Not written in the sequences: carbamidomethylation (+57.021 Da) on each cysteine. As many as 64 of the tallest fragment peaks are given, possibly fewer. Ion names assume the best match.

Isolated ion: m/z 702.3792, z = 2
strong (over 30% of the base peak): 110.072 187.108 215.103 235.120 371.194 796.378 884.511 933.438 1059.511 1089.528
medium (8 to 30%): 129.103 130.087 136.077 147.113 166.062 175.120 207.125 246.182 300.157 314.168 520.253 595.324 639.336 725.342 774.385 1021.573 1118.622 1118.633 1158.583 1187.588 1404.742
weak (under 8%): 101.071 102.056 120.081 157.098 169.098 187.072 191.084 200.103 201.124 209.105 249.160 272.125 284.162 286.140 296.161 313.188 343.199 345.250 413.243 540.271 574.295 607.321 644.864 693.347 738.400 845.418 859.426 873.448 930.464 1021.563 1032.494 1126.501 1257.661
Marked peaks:
102.056 → imm. E
110.072 → imm. H
129.103 → y1-18
130.087 → y1-17
147.113 → y1
187.108 → a2
215.103 → b2
246.182 → y2
286.140 → b3
300.157 → int AEV
345.250 → y3
413.243 → int LAEV
520.253 → b5
540.271 → int PELAE
574.295 → int PHPEL
639.336 → int PELAEV
644.864 → y12^2
859.426 → b8
884.511 → y8
930.464 → b9
1021.563 → y9
1059.511 → b10
1118.622 → y10
1158.583 → b11
1257.661 → b12
Likeliest peptide: DVAPHPELAEVVK
Chance of being right: 0.99
Chemical formula: C63H102N16O20; Mass error: -1.3 ppm; Matched intensity: 44%; Bonds covered: 10 of 12; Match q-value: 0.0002; From protein: Endonuclease YhcR (yhcR2, A0ABY3ZAI3); Location: 358-370; Order taken from the database: P6-L8

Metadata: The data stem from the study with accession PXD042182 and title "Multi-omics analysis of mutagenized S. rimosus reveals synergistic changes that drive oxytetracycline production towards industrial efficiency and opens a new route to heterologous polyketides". The biological source of the sample is Streptomyces rimosus subsp. rimosus. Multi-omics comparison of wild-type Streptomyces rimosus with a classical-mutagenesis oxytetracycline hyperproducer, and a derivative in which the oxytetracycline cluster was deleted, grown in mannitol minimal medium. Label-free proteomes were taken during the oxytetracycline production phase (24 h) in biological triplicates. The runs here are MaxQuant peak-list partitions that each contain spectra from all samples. The sample: material: cells. Proteins were digested with trypsin. Measurements were performed with Q Exactive HF as the instrument. Fragment peaks have been charge-reduced to 1+ wherever their charge could be determined.